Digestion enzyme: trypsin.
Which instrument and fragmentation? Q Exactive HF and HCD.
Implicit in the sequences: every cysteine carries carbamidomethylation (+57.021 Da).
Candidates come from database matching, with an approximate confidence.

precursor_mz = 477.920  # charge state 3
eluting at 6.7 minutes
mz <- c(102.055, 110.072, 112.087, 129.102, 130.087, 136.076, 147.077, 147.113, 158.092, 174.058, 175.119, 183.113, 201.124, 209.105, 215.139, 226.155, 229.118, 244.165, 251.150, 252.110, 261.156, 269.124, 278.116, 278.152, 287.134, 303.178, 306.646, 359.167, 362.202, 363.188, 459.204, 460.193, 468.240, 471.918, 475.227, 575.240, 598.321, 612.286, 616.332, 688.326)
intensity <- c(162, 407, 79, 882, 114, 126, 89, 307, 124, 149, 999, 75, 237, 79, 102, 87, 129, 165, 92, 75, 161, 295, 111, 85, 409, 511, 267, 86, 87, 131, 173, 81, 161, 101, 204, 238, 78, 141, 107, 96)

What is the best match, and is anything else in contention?
RSDSELKDEKPK [99%]

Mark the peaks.
102.06 imm(E), 112.09 imm(R-NH3), 129.10 y1-H2O, 130.09 y1-NH3, 147.11 y1, 226.16 y2-H2O, 244.17 y2, 359.17 b3, 471.92 prec-H2O 3+, 575.24 b5, 598.32 y5-H2O, 616.33 y5, 688.33 b6

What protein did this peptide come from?
Regulator of nonsense transcripts 3B (UPF3B, Q9BZI7), residues 324 to 335.